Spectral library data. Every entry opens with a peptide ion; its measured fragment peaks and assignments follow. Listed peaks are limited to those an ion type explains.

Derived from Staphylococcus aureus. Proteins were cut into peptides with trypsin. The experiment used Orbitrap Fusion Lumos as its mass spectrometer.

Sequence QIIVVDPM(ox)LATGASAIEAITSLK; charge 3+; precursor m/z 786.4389
199.181 28 internal-II-CO
214.156 35 a2
227.176 19 internal-II
242.151 24 b2
338.210 22 b3-NH3
448.280 35 y4
632.404 26 y6
650.393 36 b6-H2O
668.403 52 b6
761.450 43 y7
765.455 24 b7
836.461 18 y17-H2O++
874.536 64 y8
894.486 35 b8-H2O
912.497 81 b8
945.572 36 y9
1032.606 65 y10
1103.647 36 y11
1160.669 89 y12
1261.720 100 y13
1332.758 37 y14
P(correct): 0.99

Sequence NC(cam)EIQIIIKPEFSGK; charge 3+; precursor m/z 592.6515
120.080 6 F immonium
129.102 23 y1-H2O
147.113 6 y1
204.134 8 y2
214.155 5 internal-IQ-CO
242.150 18 internal-IQ
258.055 7 b2-NH3
275.081 15 b2
353.183 10 internal-EIQ-H2O
355.234 11 internal-IQI
371.192 16 internal-EIQ
403.165 6 internal-C(cam)EI
404.123 12 b3
438.235 7 y4
484.279 6 internal-EIQI
621.366 13 y11-H2O++
646.324 6 y6-H2O
664.330 100 y6
751.427 7 y13++
792.425 60 y7
905.505 60 y8
1018.595 73 y9
1131.677 68 y10
1259.734 39 y11
1372.822 53 y12
P(correct): 0.99